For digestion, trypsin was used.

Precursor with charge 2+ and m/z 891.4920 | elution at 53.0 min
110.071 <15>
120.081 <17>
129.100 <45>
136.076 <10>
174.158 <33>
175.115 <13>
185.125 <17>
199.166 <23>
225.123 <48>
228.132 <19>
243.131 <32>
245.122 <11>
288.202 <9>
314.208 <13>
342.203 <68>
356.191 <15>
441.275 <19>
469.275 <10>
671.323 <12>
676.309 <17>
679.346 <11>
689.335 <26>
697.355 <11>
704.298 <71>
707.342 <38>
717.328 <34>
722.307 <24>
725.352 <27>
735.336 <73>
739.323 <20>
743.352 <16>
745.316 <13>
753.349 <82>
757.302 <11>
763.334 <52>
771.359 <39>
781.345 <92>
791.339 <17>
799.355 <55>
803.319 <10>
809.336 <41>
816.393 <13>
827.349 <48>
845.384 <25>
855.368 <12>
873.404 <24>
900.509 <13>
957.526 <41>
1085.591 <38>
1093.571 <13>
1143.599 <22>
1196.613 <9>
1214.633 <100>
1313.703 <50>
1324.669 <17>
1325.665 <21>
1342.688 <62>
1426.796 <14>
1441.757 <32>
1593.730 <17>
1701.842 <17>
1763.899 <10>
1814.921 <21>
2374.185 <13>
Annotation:
228.132 → b3
288.202 → y2
356.191 → b4
469.275 → b5
1143.599 → y10
1196.613 → y11-H2O
1214.633 → y11
1313.703 → y12
1426.796 → y13
Matches: {"AGVQIVADDLTVTNPLR": "good, 90%"}
Mods: none
Formula: C77H132N22O26
Calculated monoisotopic mass: 1780.9683 Da
Matched intensity: 14%
Bonds covered: 6 of 16
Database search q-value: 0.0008
Cleavage: one end was not made by the enzyme
Order not shown by the fragments: A1-V3, D8-P15, L16-R17